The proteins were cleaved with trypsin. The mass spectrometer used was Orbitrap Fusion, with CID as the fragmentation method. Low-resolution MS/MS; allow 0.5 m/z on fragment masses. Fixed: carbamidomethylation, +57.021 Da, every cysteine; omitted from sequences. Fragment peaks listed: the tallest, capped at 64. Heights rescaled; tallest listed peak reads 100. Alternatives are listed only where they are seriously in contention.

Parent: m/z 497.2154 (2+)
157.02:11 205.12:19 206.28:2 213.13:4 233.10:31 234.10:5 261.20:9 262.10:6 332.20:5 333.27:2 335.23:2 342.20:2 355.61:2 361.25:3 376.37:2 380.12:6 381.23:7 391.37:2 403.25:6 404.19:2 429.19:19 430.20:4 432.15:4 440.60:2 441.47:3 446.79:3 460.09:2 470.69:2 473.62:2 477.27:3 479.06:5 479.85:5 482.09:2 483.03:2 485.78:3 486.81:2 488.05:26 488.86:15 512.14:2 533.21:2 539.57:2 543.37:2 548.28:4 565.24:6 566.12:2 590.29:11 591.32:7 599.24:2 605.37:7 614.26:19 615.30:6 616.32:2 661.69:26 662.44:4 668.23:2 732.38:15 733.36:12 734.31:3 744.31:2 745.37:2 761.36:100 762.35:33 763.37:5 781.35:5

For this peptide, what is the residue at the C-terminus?
H = histidine.

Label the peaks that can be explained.
a2 205.12, y2 213.13, b2 233.10, y3 342.20, b3 380.12, y4 429.19, y4 isotope 430.20, b4-17 477.27, p-18(2+) 488.05, b5-17 548.28, b5 565.24, b5 isotope 566.12, y6 614.26, y6 isotope 615.30, y7 761.36, y7 isotope 762.35, b7 781.35

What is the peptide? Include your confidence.
  TMFNASEGH (0.99)

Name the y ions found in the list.
y2, y3, y4, y6 and y7.

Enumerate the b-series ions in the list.
b2, b3, b5 and b7.

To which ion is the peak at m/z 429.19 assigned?
Ion y4 is the peak at m/z 429.19: the last 4 residues (SEGH), charge 1+.

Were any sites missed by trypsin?
No site was missed.